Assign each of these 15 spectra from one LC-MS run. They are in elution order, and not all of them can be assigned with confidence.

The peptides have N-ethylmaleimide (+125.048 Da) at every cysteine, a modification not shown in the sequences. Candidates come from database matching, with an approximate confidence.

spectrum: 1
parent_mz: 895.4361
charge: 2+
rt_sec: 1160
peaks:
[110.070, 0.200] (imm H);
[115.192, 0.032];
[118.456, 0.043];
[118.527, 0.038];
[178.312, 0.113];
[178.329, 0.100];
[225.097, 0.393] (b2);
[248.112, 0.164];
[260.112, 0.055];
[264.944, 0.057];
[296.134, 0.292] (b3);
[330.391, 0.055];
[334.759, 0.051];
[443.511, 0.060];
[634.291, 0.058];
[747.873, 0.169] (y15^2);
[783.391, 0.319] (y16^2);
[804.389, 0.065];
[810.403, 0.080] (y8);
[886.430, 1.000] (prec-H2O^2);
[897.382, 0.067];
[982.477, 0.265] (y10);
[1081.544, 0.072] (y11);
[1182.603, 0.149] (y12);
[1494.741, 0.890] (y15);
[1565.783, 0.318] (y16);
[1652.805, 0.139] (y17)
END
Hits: {"HSAPSQTVTASTSTASTR": "highly likely, 90%"}
Mods: none
Molecular formula: C71H120N24O30
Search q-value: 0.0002
Species: Rhodotorula toruloides

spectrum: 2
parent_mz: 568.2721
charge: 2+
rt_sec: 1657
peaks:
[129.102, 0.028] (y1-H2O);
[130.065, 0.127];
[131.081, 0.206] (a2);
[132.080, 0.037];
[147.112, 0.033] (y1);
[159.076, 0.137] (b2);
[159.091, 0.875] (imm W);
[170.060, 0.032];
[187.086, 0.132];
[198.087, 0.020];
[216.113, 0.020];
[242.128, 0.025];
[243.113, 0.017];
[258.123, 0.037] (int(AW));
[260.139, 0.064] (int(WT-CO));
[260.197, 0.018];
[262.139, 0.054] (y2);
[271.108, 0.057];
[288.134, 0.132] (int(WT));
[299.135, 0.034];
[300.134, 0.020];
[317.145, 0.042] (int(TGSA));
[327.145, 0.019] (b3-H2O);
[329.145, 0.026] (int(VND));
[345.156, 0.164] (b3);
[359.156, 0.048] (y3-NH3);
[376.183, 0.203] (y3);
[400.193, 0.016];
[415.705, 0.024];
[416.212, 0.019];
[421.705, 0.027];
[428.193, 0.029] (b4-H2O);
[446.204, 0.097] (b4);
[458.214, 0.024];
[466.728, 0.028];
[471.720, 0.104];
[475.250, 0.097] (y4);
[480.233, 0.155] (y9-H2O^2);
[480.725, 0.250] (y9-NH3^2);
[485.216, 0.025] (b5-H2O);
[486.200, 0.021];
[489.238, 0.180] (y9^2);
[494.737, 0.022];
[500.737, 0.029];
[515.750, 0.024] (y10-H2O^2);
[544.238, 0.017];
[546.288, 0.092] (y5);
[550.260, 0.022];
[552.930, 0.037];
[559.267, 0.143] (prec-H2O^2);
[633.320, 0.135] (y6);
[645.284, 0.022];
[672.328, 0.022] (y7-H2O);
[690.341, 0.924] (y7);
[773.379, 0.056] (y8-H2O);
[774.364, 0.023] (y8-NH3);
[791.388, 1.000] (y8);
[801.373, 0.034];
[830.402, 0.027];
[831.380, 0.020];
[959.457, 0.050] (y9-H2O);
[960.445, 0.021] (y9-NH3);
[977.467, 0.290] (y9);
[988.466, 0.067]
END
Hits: {"SAWTGSAVNDK": "almost certain, 99%"}
Mods: none
Molecular formula: C48H74N14O18
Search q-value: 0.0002
Species: Rhodotorula toruloides

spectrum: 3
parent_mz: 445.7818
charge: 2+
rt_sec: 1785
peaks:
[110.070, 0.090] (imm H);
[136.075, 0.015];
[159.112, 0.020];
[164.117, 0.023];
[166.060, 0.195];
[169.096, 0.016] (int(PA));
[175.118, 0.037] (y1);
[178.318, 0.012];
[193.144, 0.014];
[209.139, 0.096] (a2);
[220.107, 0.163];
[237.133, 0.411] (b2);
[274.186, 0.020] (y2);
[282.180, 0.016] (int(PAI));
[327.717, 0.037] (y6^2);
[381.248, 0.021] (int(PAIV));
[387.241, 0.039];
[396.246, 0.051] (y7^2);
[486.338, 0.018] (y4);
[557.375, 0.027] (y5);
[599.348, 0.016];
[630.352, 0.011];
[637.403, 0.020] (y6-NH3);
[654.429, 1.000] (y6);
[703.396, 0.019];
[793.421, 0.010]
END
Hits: {"VHPAIVVR": "almost certain, 99%"}
Mods: none
Molecular formula: C41H71N13O9
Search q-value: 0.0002
Species: Rhodotorula toruloides

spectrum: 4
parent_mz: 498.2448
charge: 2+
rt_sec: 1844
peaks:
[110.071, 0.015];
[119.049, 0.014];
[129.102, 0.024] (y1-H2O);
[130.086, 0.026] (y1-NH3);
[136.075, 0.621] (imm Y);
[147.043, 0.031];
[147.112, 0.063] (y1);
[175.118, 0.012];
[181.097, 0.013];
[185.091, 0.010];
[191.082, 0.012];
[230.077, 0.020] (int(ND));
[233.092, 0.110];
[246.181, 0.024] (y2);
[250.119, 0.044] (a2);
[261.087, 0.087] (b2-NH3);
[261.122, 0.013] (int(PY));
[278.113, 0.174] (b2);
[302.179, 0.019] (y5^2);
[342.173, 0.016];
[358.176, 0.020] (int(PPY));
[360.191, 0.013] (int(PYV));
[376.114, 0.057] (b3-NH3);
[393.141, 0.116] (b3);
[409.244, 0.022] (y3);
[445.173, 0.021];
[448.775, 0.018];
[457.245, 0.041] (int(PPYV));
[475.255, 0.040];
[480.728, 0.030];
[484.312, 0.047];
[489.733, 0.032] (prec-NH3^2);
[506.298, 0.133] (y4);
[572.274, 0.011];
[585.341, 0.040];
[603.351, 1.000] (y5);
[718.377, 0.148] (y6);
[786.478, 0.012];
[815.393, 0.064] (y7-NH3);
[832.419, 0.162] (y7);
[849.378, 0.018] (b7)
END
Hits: {"YNDPPYVK": "almost certain, 99%"}
Mods: none
Molecular formula: C47H66N10O14
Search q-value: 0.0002

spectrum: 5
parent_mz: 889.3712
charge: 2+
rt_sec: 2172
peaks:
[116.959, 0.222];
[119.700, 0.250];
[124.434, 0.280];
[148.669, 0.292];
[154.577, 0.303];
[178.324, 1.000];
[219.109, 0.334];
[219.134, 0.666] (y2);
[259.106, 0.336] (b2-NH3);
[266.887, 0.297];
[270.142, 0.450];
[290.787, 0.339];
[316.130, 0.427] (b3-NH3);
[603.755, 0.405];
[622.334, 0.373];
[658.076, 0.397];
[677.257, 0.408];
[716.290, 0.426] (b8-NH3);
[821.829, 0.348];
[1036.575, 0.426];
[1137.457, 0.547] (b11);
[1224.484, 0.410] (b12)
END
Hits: {"QFGAGGNTQM[Oxidation]ESM[Oxidation]TSTV": "about even, 60%"}

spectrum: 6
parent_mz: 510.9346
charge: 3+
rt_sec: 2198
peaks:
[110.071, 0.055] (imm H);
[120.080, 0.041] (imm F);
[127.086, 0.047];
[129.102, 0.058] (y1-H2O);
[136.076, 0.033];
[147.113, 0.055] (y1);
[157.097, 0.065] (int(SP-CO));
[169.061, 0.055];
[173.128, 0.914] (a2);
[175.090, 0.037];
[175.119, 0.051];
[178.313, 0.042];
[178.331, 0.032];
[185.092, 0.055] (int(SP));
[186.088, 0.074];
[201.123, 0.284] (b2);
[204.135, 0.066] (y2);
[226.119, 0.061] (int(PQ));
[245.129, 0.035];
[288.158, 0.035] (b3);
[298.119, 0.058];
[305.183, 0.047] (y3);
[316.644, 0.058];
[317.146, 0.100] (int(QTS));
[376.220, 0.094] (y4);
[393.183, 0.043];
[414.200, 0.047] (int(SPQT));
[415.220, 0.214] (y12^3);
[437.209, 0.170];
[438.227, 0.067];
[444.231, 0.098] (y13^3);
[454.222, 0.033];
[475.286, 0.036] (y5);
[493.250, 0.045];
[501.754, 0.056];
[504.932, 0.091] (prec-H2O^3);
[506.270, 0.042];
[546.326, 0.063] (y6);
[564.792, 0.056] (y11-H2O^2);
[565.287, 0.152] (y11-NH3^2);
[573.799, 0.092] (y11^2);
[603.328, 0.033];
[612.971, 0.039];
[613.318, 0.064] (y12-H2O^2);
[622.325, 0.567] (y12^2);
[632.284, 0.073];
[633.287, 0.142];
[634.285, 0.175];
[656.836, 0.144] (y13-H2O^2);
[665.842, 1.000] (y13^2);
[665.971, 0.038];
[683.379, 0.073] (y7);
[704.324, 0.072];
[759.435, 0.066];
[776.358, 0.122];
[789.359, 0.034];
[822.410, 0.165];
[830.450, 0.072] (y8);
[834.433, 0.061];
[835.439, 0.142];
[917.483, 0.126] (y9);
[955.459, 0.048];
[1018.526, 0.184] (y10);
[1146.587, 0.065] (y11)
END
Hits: {"TVSPQTSFHAVATGK": "almost certain, 99%"}
Mods: none
Molecular formula: C67H107N19O22
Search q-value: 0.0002

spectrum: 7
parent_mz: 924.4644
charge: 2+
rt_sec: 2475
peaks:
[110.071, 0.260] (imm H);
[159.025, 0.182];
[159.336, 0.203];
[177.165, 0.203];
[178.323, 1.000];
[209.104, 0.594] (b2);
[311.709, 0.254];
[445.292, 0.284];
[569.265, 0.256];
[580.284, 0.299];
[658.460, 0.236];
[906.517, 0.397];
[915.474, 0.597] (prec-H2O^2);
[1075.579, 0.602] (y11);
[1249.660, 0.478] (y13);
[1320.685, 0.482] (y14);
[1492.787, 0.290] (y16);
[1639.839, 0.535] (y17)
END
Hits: {"HAFTAASSPSSSVASVSVR": "highly likely, 90%"}
Mods: none
Molecular formula: C78H126N24O28
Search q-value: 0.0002
Species: Rhodotorula toruloides

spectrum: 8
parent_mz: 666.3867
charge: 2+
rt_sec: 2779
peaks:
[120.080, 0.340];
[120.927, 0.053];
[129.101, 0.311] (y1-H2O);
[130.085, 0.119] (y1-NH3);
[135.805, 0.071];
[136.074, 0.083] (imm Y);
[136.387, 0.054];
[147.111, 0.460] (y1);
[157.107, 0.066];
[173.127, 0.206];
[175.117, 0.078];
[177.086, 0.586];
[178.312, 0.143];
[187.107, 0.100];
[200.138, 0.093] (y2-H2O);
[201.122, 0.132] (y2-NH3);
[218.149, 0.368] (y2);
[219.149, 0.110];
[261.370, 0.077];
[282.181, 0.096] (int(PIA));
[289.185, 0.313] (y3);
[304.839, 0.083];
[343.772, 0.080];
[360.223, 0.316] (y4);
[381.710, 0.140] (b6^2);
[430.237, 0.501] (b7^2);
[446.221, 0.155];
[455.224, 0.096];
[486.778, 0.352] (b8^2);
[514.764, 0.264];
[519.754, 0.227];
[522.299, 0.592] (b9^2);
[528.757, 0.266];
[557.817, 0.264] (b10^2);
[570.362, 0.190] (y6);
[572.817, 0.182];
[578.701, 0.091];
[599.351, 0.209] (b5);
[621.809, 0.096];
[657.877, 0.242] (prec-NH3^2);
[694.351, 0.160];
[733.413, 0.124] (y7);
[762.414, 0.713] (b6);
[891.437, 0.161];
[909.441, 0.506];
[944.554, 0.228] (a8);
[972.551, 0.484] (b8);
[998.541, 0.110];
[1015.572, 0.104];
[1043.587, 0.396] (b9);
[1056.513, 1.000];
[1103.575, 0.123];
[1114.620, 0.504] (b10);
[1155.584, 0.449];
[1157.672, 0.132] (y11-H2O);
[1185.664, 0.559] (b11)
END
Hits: {"RITVEYPIAAAK": "more likely than not, 65%", "RITVEYPLAAAK": "less likely, 30%"}
Probable second peptide in the scan: TVQEHVSQFVSA, 2+, precursor 666.33. Ions: y2 177.086, b6 694.351, b8 909.441, b9 1056.513, b10 1155.584

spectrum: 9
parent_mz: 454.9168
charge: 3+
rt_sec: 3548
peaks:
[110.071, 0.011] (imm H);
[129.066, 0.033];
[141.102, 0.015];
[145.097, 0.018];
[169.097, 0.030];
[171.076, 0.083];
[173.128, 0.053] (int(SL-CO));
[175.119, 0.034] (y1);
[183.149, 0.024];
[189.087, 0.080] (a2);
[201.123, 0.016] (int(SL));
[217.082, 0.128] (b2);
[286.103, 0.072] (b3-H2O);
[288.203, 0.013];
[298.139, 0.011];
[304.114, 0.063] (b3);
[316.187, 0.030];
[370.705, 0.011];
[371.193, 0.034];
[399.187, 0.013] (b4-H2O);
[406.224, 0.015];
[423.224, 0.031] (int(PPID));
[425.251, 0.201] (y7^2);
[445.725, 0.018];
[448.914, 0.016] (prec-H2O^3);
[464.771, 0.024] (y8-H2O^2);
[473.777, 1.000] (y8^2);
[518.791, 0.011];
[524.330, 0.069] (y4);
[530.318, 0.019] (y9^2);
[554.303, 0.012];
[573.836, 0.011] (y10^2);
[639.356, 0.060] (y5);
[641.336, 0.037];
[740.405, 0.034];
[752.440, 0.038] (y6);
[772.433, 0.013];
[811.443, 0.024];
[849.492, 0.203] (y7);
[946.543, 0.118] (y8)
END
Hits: {"TDSLPPIDHLVR": "almost certain, 99%"}
Mods: none
Molecular formula: C60H99N17O19
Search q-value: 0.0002

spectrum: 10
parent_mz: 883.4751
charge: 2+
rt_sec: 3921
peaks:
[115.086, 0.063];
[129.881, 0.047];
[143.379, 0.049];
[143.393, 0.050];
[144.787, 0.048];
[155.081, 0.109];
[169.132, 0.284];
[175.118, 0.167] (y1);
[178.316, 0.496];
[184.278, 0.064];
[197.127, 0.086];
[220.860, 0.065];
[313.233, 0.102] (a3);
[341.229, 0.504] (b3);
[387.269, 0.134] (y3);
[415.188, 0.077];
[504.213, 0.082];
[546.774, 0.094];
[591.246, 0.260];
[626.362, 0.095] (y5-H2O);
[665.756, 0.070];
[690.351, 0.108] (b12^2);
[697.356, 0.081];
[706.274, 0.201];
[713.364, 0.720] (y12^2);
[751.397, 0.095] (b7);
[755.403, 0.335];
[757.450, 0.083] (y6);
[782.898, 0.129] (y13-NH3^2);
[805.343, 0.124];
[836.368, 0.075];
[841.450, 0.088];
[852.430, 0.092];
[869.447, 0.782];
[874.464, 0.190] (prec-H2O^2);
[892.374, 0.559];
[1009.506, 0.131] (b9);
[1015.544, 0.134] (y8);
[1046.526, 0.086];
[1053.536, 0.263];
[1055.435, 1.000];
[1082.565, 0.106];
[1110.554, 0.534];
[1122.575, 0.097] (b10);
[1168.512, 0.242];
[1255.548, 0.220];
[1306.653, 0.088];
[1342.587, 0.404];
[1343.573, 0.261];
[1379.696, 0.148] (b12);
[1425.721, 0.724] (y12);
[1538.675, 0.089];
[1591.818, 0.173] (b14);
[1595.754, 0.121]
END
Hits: {"ALRPPSEEELQEVLR": "highly likely, 90%"}
Mods: none
Molecular formula: C76H128N22O26
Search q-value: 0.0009

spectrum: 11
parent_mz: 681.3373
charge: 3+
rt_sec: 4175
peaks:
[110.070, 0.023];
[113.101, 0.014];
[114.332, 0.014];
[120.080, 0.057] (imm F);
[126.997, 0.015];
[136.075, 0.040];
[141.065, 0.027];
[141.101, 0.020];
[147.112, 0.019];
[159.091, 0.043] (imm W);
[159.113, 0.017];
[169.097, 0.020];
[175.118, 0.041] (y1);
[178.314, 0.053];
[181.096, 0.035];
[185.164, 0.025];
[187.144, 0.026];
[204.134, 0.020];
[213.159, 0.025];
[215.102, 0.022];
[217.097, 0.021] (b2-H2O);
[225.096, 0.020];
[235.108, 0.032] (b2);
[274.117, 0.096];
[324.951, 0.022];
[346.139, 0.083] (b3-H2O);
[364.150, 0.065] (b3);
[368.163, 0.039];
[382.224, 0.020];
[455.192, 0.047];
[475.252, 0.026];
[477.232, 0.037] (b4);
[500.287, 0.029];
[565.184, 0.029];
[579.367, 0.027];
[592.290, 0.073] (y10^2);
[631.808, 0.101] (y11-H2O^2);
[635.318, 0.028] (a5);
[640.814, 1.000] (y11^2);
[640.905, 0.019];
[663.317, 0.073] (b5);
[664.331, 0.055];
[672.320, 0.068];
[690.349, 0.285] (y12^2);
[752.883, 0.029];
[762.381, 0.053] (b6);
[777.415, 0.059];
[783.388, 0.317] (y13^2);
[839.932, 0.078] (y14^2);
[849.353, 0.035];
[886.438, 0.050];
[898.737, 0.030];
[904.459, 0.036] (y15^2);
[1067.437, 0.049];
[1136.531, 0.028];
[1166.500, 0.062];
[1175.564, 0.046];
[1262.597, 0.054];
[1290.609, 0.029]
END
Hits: {"FSELWVPPPDEDRDALR": "highly likely, 90%"}
Mods: none
Molecular formula: C92H136N24O29
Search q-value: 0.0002

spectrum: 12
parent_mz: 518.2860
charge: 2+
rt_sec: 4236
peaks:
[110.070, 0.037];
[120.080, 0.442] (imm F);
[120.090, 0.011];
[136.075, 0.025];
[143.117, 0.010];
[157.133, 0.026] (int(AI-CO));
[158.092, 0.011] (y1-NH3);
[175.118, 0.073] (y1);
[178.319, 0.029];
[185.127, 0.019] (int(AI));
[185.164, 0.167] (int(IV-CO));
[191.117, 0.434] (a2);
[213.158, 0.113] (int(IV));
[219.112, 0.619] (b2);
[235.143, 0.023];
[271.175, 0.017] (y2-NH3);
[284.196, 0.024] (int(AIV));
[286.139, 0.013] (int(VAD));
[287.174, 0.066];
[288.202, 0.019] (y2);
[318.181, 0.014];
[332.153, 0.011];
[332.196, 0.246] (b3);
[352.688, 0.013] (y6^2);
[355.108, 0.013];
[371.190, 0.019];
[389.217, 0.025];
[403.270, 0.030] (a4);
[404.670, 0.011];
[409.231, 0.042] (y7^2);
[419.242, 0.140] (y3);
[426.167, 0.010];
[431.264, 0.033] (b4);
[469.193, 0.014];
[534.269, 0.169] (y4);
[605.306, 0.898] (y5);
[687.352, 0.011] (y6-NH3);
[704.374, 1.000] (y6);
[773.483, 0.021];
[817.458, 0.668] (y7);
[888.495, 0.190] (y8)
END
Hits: {"FAIVADMIR": "almost certain, 99%"}
Mods: none
Molecular formula: C47H78N12O12S
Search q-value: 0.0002

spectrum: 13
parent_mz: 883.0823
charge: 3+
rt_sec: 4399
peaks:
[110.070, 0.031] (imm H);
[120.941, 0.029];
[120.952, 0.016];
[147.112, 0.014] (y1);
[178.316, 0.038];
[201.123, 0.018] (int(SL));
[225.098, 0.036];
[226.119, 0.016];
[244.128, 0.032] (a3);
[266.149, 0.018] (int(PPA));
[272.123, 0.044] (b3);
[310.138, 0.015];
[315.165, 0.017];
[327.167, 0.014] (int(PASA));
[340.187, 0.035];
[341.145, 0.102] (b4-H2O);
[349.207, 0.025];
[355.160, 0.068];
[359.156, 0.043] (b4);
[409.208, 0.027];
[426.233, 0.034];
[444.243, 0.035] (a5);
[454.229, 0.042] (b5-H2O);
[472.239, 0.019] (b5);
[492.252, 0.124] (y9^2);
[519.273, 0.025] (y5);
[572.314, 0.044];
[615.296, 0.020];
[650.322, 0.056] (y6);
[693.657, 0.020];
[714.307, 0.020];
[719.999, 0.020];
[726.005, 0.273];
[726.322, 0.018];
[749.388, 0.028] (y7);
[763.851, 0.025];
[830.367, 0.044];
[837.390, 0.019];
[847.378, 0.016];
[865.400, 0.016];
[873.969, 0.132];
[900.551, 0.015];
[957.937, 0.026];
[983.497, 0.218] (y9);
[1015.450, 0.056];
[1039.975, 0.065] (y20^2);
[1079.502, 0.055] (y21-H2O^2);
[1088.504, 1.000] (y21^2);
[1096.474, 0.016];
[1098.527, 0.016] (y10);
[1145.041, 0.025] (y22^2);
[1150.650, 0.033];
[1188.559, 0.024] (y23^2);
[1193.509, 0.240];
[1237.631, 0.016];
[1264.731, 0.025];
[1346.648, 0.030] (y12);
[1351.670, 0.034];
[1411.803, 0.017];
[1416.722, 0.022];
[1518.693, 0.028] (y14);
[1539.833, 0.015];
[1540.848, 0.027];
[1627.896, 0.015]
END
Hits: {"DGVSLPPASAYAGDTFDPHVMTGVDK": "highly likely, 90%"}
Mods: none
Molecular formula: C116H175N29O40S
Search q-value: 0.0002
Species: Rhodotorula toruloides

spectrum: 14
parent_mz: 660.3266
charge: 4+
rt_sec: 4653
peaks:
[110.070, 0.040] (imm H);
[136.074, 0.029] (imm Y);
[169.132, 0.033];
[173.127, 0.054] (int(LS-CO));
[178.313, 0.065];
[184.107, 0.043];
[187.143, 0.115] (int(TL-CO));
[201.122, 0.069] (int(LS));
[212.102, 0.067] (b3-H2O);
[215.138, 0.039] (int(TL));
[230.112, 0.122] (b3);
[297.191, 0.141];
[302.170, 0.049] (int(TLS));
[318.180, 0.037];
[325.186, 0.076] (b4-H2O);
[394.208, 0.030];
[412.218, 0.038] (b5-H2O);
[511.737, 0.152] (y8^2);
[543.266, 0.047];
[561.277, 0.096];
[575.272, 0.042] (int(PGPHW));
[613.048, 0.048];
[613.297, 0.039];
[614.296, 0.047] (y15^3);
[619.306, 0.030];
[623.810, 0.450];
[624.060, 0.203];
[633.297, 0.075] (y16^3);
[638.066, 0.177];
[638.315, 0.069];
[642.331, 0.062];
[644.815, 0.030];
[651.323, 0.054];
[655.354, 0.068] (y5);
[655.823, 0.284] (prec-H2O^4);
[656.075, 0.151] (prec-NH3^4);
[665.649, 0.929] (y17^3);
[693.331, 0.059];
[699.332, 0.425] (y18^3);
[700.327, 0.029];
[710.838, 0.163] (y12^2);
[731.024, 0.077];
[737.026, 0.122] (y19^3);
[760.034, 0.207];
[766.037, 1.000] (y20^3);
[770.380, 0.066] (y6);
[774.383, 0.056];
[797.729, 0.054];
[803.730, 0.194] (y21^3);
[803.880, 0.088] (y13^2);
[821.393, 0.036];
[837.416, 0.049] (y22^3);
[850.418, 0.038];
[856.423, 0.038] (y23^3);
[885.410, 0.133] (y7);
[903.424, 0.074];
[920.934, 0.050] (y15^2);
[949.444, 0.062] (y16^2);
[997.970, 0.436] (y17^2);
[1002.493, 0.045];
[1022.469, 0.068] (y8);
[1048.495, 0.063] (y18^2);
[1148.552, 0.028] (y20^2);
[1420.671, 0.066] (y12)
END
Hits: {"AGTLSLTPGPHWPMGIHDDFGYIR": "almost certain, 99%"}
Mods: none
Molecular formula: C121H176N32O33S
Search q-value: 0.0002
Species: Rhodotorula toruloides

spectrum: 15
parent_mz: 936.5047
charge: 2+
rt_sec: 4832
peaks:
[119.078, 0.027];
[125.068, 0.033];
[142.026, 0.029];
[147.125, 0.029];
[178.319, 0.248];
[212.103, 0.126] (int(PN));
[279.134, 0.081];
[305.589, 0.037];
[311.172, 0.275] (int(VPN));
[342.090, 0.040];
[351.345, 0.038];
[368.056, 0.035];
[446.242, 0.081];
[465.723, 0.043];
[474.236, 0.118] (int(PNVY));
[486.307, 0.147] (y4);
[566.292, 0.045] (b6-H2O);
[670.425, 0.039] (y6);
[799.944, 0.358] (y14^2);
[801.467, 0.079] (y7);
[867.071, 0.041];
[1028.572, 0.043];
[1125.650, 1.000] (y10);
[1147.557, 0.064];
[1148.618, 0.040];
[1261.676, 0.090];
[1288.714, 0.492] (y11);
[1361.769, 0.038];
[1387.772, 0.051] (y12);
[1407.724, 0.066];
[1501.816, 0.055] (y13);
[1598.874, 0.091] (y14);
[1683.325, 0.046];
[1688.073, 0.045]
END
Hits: {"SSVPNVYPQVMALPITR": "almost certain, 99%"}
Mods: none
Molecular formula: C84H138N22O24S
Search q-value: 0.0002

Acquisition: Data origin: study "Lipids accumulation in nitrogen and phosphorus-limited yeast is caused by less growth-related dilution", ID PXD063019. The study covers Yarrowia lipolytica and Rhodotorula toruloides. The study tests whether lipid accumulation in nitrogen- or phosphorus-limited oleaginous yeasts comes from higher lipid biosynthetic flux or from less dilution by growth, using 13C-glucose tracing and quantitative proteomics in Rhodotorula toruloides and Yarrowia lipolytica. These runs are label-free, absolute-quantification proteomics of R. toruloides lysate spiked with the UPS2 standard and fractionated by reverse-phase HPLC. Sample details: strain: IFO0880; material: cells; method: label-free data-dependent acquisition, Orbitrap Fusion Lumos. The protease here was trypsin. Precursor fragmentation: HCD.